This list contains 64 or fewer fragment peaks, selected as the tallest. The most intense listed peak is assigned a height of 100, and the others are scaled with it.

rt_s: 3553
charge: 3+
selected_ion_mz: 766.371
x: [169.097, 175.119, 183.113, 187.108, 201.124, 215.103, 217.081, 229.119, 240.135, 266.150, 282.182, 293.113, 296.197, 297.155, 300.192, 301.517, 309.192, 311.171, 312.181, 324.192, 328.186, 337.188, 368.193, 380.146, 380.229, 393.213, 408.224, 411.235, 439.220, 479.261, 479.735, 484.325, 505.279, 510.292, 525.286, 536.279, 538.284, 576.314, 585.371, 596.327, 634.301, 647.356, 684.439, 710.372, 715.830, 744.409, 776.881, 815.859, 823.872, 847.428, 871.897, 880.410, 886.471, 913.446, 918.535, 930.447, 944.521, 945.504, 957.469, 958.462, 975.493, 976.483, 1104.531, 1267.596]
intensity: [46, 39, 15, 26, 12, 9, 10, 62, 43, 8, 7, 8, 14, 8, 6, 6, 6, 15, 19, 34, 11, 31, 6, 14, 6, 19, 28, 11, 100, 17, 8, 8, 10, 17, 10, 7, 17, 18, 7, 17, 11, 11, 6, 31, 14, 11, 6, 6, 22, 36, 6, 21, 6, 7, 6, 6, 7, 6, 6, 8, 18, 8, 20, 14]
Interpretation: (-17.03)-QVIDVLSEYYEQHNANVHR
Assignment confidence: 99%
Other candidates: -
Chemical formula: C101H149N29O33
Monoisotopic mass: 2296.0873 Da
Matched intensity: 63%
Bond coverage: 14 of 18
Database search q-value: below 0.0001
Observed mass: 2296.091 Da
Ion assignments: 175.119 = y1, 312.181 = y2, 525.286 = y4, 596.327 = y5, 710.372 = y6, 847.428 = y7, 975.493 = y8, 1104.531 = y9, 1267.596 = y10, 634.301 = y10++, 715.830 = y11++, 823.872 = y13++, 880.410 = y14++, 324.192 = b3, 439.220 = b4, 538.284 = b5, 958.462 = y8-NH3, 479.735 = y8-NH3++, 871.897 = y14-NH3++, 183.113 = a2, 296.197 = a3, 510.292 = a5, 187.108 = internal-DV-CO, 201.124 = internal-LS, 215.103 = internal-DV, 217.081 = internal-SE, 229.119 = internal-ID, 282.182 = internal-VLS-H2O, 293.113 = internal-EY, 300.192 = internal-VLS, 328.186 = internal-VID, 380.146 = internal-SEY

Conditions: Organism: Streptomyces peucetius subsp. caesius. Peptides were generated by digestion with trypsin. The measurements used Q Exactive HF as the mass spectrometer and HCD for fragmentation.